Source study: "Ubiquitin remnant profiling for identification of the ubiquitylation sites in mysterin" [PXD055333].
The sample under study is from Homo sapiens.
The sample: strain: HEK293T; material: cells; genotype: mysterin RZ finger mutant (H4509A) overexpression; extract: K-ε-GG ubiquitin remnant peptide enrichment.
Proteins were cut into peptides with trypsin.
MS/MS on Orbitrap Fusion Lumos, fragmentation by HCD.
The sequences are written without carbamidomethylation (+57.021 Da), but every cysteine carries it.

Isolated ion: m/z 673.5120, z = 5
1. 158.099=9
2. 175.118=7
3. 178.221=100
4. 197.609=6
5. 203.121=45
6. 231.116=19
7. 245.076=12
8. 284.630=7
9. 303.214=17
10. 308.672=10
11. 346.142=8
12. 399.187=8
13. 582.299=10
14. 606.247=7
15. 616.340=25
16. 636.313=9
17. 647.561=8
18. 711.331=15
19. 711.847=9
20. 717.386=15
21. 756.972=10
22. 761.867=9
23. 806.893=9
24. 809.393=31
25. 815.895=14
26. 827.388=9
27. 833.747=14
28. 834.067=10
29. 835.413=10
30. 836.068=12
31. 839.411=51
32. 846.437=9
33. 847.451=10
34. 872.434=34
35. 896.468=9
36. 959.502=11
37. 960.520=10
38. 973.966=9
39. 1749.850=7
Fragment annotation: 175.118 = y_1 | 203.121 = a_2 | 231.116 = b_2 | 245.076 = DE internal | 303.214 = y_2 | 308.672 = y_5++ | 346.142 = b_3 | 399.187 = PVSD internal | 616.340 = y_5 | 711.331 = y_12++ | 717.386 = y_6 | 809.393 = y_14++ | 839.411 = y_21+++ | 846.437 = y_7 | 872.434 = y_22+++ | 959.502 = y_8
Candidate: MVDENCVGFDHTVK[GG]PVSDMELETPTDKR (confidence 0.90)
Molecular formula: C140H223N39O51S3 | Bond coverage: 12 of 27 | Protein: Multifunctional protein CAD (CAD, P27708) | Protein positions: 782-809 | Organism: Homo sapiens | Measured neutral mass: 3362.524 Da | Order taken from the database: M1-V2, E4-C6, G8-K14, P15-V16, S17-E20, P24-D26